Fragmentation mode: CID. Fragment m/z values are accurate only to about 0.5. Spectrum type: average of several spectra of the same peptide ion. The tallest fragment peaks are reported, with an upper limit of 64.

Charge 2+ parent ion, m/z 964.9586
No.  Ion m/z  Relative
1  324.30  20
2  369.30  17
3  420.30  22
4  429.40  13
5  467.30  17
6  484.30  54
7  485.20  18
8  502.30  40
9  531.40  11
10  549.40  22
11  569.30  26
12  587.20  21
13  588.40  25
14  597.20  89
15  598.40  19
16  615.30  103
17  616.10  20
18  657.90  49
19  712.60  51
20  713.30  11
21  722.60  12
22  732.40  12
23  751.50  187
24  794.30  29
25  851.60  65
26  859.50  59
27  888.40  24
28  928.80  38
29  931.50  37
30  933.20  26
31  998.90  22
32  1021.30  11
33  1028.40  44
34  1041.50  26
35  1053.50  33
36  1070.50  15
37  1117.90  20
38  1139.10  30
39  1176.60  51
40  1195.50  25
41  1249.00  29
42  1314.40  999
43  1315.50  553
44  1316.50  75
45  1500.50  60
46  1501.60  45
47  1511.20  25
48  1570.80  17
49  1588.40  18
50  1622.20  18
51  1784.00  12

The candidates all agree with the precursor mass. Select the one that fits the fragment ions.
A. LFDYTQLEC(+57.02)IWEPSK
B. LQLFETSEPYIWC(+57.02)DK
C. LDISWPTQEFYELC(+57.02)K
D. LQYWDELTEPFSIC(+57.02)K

C = LDISWPTQEFYELC(+57.02)K. Ion types: b and y; matched: 0 for A, 2 for B, 11 for C and 2 for D.

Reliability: confident, 99%
Peak assignments: y10 = 1314.40, y10 M+1 = 1315.50, b5 = 615.30, b5-H2O = 597.20, y6 = 859.50, y10 2+ = 657.90, b9-NH3 = 1053.50, y12 2+ = 794.30, y3 = 420.30, y4 = 549.40, a5 = 587.20, b3-H2O = 324.30, b9 = 1070.50